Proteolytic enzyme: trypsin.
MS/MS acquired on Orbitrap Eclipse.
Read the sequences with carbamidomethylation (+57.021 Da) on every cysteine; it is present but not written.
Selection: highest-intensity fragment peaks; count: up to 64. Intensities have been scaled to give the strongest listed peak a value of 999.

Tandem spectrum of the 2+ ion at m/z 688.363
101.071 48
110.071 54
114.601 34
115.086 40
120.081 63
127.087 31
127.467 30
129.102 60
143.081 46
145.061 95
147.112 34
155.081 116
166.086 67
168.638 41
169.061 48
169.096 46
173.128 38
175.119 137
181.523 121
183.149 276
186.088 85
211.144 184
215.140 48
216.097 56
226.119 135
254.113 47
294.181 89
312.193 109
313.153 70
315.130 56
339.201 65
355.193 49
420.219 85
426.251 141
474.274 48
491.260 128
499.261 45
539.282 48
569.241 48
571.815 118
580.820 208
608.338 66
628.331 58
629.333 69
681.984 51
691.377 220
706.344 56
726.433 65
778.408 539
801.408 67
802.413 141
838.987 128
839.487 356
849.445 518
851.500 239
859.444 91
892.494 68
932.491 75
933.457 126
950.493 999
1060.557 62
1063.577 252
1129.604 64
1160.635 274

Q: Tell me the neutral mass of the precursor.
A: 1374.711 Da. Working: subtract the proton mass 1.00728 from the m/z, then multiply by 2.

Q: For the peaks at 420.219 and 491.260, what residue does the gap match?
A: The residue mass of alanine (A) is 71.037, which matches the gap of 71.041.

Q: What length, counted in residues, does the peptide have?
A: It contains 15 residues.

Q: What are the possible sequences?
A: SGAPLTASSLASASR
Match probability: 99%

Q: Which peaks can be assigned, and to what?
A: y10 (950.493) | y8 (778.408) | y9 (849.445) | PL-CO internal (183.149) | y12 (1160.635) | y11 (1063.577) | y7 (691.377) | y12++ (580.820) | PL internal (211.144) | y1 (175.119) | GAP internal (226.119) | y5 (491.260) | y10-NH3 (933.457) | y12-H2O++ (571.815) | PLT internal (312.193) | b2 (145.061) | PLT-H2O internal (294.181) | y4 (420.219) | y10-H2O (932.491) | b4 (313.153) | GAPL internal (339.201) | b3 (216.097) | LT internal (215.140) | AP internal (169.096)